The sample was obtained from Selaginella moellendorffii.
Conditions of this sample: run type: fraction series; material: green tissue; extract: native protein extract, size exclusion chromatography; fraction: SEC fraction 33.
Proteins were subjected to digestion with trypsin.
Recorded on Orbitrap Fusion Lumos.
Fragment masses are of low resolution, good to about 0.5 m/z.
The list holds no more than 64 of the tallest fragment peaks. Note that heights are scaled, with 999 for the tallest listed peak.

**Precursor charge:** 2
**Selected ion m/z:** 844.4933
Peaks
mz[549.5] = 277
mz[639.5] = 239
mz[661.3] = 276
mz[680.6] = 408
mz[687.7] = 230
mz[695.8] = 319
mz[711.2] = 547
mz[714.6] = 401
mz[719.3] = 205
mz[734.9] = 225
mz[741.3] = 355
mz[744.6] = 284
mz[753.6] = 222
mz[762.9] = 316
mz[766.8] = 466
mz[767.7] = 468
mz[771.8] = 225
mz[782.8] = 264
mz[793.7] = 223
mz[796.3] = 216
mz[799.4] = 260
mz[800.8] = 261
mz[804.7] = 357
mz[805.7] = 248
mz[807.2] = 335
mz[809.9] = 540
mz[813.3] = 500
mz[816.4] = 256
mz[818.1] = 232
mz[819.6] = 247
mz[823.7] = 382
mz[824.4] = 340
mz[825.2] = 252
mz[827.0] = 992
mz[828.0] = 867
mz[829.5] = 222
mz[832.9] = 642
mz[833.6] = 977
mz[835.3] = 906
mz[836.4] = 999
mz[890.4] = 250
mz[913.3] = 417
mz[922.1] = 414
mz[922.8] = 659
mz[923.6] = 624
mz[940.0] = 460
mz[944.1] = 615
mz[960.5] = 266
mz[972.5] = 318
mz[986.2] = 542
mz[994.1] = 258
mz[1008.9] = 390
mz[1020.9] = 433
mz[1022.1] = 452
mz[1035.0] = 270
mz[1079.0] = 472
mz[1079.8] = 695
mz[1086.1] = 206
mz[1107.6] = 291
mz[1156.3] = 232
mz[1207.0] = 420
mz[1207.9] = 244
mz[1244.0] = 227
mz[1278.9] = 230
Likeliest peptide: AILLAGAGVELYAIASR (99%)
Formula: C77H130N20O22
Precursor error: +3.1 ppm
Explained intensity: 15%
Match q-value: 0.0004
Precursor neutral mass: 1686.972 Da
Stretches of unproven order: A1-A5, G6-A7, Y12-R17
Fragment annotation:
y6	680.6
y7 +L	793.7
y8 +E	922.8
y9 +V	1022.1
y10 +G	1079.0
y12 +GA	1207.0
b9	766.8
b11 +EL	1008.9
y12 13C	1207.9